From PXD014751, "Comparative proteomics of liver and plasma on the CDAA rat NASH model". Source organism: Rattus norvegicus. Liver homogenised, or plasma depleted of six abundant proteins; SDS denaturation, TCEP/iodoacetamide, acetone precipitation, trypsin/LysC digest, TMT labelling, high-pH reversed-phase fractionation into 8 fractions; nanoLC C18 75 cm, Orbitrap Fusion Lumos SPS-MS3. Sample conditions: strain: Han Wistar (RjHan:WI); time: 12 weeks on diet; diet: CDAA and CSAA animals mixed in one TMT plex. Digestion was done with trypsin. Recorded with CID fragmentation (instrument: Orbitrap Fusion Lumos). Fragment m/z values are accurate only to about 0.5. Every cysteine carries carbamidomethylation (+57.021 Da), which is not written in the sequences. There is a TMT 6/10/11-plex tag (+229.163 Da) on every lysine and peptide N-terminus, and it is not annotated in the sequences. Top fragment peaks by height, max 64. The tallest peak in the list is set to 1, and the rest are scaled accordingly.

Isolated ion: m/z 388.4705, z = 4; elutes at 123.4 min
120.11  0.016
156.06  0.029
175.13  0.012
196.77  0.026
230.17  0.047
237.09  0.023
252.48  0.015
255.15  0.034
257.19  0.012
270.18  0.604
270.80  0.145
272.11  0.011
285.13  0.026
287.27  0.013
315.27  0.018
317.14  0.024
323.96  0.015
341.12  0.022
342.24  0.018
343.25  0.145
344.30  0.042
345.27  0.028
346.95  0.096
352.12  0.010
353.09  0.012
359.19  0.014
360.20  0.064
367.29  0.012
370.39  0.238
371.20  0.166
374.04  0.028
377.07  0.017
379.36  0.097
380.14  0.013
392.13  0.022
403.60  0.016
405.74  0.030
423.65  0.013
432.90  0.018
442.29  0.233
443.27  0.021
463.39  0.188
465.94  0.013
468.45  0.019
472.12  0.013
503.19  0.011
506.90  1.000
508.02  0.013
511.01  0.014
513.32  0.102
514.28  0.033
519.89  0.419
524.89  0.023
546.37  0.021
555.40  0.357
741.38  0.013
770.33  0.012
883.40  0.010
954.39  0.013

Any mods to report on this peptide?
Nope.

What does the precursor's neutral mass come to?
The value is 1549.853 Da, the product of (m/z − 1.00728) and 4.

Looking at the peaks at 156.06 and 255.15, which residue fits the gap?
The peaks are 99.09 apart, matching valine (V) with residue mass 99.07.

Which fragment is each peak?
156.06 y1+ +H
255.15 y2+ +V
392.13 y3+ +H
196.77 y3++
270.18 y4++ +F
405.74 y6++ +RD
270.80 y6+++
463.39 y7++ +D
519.89 y8++ +L
346.95 y8+++
555.40 y9++ +A
343.25 b1+ +I
442.29 b2+ +V
513.32 b3+ +A
506.90 b7++
237.09 y2-H2O+
546.37 y9-H2O++
443.27 b2+ M+1
514.28 b3+ M+1

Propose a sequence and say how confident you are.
{"IVALDRDFHVH": "99%"}

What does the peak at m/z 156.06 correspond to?
The peak at m/z 156.06 is y1+: the last residue (H), charge 1+.

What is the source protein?
Lipoma-preferred partner homolog (Lpp, Q5XI07), residues 575 to 585.

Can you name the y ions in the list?
y1, y2, y3, y4, y6, y7, y8 and y9.

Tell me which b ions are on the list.
b1, b2, b3 and b7.